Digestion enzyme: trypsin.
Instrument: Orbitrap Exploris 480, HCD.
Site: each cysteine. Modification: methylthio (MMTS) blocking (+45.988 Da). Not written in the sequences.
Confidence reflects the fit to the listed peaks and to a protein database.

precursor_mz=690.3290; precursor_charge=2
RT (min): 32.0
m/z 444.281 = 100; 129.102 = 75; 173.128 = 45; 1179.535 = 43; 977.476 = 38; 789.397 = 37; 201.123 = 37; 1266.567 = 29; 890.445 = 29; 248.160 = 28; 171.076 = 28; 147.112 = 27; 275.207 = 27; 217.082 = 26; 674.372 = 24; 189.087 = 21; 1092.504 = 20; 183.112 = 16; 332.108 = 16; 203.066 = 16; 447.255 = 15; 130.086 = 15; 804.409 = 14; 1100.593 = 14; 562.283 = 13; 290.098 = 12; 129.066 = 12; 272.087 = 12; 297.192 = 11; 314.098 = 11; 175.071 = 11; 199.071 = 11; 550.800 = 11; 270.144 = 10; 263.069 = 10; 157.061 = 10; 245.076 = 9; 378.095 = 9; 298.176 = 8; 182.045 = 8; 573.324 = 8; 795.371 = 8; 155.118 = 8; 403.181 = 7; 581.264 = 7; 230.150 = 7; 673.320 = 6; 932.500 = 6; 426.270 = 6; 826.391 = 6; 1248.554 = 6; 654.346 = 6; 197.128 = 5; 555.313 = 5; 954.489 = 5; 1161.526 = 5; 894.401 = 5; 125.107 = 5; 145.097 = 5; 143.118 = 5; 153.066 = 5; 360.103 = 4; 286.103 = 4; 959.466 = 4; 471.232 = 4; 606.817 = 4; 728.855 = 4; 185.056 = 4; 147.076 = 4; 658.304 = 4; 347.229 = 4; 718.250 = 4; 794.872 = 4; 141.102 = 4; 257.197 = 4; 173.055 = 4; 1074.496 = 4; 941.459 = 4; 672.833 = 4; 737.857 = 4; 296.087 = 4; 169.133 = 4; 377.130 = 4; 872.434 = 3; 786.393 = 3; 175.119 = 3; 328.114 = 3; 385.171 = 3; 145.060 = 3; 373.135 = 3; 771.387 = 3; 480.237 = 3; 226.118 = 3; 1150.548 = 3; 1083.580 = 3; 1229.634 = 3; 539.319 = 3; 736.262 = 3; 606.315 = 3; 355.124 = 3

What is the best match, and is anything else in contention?
#1 LSSDSTDTEPVTK (0.99)

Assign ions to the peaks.
m/z 444.281: y4
m/z 129.102: y1-H2O
m/z 173.128: a2
m/z 1179.535: y11
m/z 977.476: y9
m/z 789.397: y7
m/z 201.123: b2
m/z 1266.567: y12
m/z 890.445: y8
m/z 248.160: y2
m/z 171.076: int(ST-H2O)
m/z 147.112: y1
m/z 217.082: int(TD)
m/z 674.372: y6
m/z 189.087: int(ST)
m/z 1092.504: y10
m/z 183.112: b2-H2O
m/z 203.066: int(SD)
m/z 130.086: y1-NH3
m/z 290.098: int(SSD)
m/z 272.087: int(SSD-H2O)
m/z 175.071: int(SS)
m/z 199.071: int(TD-H2O)
m/z 270.144: b3-H2O
m/z 157.061: int(SS-H2O)
m/z 298.176: int(PVT)
m/z 573.324: y5
m/z 403.181: b4
m/z 581.264: y11-H2O^2
m/z 230.150: y2-H2O
m/z 426.270: y4-H2O
m/z 1248.554: y12-H2O
m/z 197.128: int(PV)
m/z 555.313: y5-H2O
m/z 1161.526: y11-H2O
m/z 959.466: y9-H2O
m/z 185.056: int(SD-H2O)
m/z 147.076: int(SS-CO)
m/z 347.229: y3
m/z 1074.496: y10-H2O
m/z 169.133: int(PV-CO)
m/z 377.130: int(SSDS)
m/z 872.434: y8-H2O
m/z 385.171: b4-H2O
m/z 771.387: y7-H2O
m/z 480.237: y9-H2O^2

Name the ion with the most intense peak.
m/z: 444.281 | Ion: y4 | Description: the last 4 residues (PVTK), charge 1+

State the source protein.
MBD domain-containing protein (AXG93_3102s1610, A0A176W8J5), residues 96 to 108.

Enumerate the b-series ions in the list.
b2 and b4.

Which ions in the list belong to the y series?
y1, y2, y3, y4, y5, y6, y7, y8, y9, y10, y11 and y12.